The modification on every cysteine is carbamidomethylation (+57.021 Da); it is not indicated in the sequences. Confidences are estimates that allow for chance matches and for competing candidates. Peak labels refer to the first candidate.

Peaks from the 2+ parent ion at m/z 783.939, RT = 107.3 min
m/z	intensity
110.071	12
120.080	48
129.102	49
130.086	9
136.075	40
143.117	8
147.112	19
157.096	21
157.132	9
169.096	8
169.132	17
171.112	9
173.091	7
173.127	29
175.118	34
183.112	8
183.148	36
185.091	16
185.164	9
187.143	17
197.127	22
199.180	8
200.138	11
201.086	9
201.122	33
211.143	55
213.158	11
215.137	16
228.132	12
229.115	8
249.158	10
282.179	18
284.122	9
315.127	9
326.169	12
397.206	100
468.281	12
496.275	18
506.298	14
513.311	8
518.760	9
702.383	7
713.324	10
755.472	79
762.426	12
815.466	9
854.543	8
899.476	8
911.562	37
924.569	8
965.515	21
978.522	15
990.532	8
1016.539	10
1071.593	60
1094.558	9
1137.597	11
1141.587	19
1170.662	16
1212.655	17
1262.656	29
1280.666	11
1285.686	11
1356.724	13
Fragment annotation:
175.118	y1
755.472	y7
854.543	y8
911.562	y9
1071.593	y10
1170.662	y11
1285.686	y12
1356.724	y13
211.143	b2
282.179	b3
397.206	b4
496.275	b5
713.324	b7
183.148	a2
468.281	a5
129.102	GV-CO internal
143.117	VA-CO internal
157.096	GV internal
169.132	VP-CO internal
171.112	VA internal
173.127	TV-CO internal
183.112	TV-H2O internal
185.164	VL-CO internal
197.127	VP internal
201.122	TV internal
213.158	VL internal
Proposed sequence: (+26.02)-LAADVCGVPTVLVAR
Probability: 85%
Calculated mass: 1565.8599 Da
Matched intensity: 58%
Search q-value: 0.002
Neutral mass: 1565.863 Da

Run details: Digestion enzyme: trypsin. Mass spectrometer Q Exactive Plus, fragmentation HCD.